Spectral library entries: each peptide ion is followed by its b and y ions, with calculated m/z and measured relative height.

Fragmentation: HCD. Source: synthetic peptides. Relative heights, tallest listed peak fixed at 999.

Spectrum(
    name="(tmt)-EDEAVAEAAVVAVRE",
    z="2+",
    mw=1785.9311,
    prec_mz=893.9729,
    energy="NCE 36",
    peaks=[
    (148.060,40,"y(1)"),
    (304.162,140,"y(2)"),
    (359.213,430,"b(1)"),
    (403.230,60,"y(3)"),
    (474.240,999,"b(2)"),
    (573.336,120,"y(5)"),
    (603.282,559,"b(3)"),
    (672.404,100,"y(6)"),
    (674.319,629,"b(4)"),
    (743.441,110,"y(7)"),
    (773.388,649,"b(5)"),
    (814.478,480,"y(8)"),
    (820.446,300,"b(14)²⁺"),
    (844.425,310,"b(6)"),
    (943.521,170,"y(9)"),
    (973.468,260,"b(7)"),
    (1014.558,410,"y(10)"),
    (1044.505,190,"b(8)"),
    (1113.626,200,"y(11)"),
    (1115.542,310,"b(9)"),
    (1184.663,310,"y(12)"),
    (1214.610,160,"b(10)"),
    (1313.679,380,"b(11)"),
    (1428.733,160,"y(14)")
]
)

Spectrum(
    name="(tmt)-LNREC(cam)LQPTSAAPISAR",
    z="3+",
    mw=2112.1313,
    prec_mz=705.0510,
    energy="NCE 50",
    peaks=[
    (175.119,999,"y(1)"),
    (246.156,130,"y(2)"),
    (272.166,40,"y(5)²⁺"),
    (307.203,120,"b(3)²⁺"),
    (333.188,190,"y(3)"),
    (343.254,360,"b(1)"),
    (371.724,120,"b(4)²⁺"),
    (437.243,20,"y(9)²⁺"),
    (446.272,80,"y(4)"),
    (451.739,230,"b(5)²⁺"),
    (457.297,300,"b(2)"),
    (485.769,10,"y(10)²⁺"),
    (508.281,140,"b(6)²⁺"),
    (543.325,300,"y(5)"),
    (549.799,20,"y(11)²⁺"),
    (572.311,470,"b(7)²⁺"),
    (613.398,50,"b(3)"),
    (614.362,140,"y(6)"),
    (620.837,60,"b(8)²⁺"),
    (671.361,130,"b(9)²⁺"),
    (685.399,90,"y(7)"),
    (714.877,100,"b(10)²⁺"),
    (742.441,100,"b(4)"),
    (750.396,30,"b(11)²⁺"),
    (772.431,180,"y(8)"),
    (873.479,120,"y(9)"),
    (902.472,60,"b(5)"),
    (970.532,340,"y(10)"),
    (1015.556,130,"b(6)"),
    (1098.590,60,"y(11)"),
    (1143.614,150,"b(7)")
]
)

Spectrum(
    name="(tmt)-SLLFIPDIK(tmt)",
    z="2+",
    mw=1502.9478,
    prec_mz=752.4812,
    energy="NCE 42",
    peaks=[
    (317.202,659,"b(1)"),
    (376.276,40,"y(1)"),
    (430.286,929,"b(2)"),
    (489.360,380,"y(2)"),
    (543.370,999,"b(3)"),
    (604.387,10,"y(3)"),
    (690.439,460,"b(4)"),
    (701.440,120,"y(4)"),
    (814.524,579,"y(5)"),
    (961.592,170,"y(6)"),
    (1015.603,40,"b(7)"),
    (1074.676,60,"y(7)"),
    (1187.760,30,"y(8)")
]
)

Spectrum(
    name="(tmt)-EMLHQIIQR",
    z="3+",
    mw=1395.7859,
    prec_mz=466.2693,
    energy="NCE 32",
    peaks=[
    (175.119,170,"y(1)"),
    (303.178,120,"y(2)"),
    (359.213,140,"b(1)"),
    (370.702,270,"b(4)²⁺"),
    (397.735,150,"y(6)²⁺"),
    (416.262,350,"y(3)"),
    (434.731,420,"b(5)²⁺"),
    (490.253,460,"b(2)"),
    (491.273,150,"b(6)²⁺"),
    (529.346,559,"y(4)"),
    (547.815,20,"b(7)²⁺"),
    (603.337,999,"b(3)"),
    (657.404,689,"y(5)"),
    (740.396,230,"b(4)"),
    (794.463,80,"y(6)"),
    (868.455,10,"b(5)"),
    (907.547,10,"y(7)")
]
)

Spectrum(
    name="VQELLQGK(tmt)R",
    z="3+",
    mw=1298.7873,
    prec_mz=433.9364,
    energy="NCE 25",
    peaks=[
    (175.119,80,"y(1)"),
    (228.134,120,"b(2)"),
    (295.203,30,"y(3)²⁺"),
    (357.177,20,"b(3)"),
    (359.232,30,"y(4)²⁺"),
    (415.774,70,"y(5)²⁺"),
    (472.316,170,"y(6)²⁺"),
    (536.837,999,"y(7)²⁺"),
    (583.345,10,"b(5)"),
    (600.867,410,"y(8)²⁺")
]
)

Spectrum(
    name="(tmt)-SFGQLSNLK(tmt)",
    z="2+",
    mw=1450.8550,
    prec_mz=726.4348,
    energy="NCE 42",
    peaks=[
    (317.202,999,"b(1)"),
    (376.276,779,"y(1)"),
    (464.271,250,"b(2)"),
    (489.360,260,"y(2)"),
    (521.292,320,"b(3)"),
    (603.403,170,"y(3)"),
    (649.351,639,"b(4)"),
    (690.435,300,"y(4)"),
    (762.435,200,"b(5)"),
    (803.519,130,"y(5)"),
    (849.467,140,"b(6)"),
    (931.577,20,"y(6)"),
    (963.510,210,"b(7)"),
    (988.599,80,"y(7)"),
    (1076.594,50,"b(8)"),
    (1135.667,40,"y(8)")
]
)

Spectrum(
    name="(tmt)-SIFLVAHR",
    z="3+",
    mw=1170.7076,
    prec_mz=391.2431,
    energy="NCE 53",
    peaks=[
    (156.593,20,"y(2)²⁺"),
    (175.119,330,"y(1)"),
    (312.178,50,"y(2)"),
    (317.202,999,"b(1)"),
    (383.215,90,"y(3)"),
    (430.286,240,"b(2)"),
    (482.283,30,"y(4)"),
    (577.355,40,"b(3)")
]
)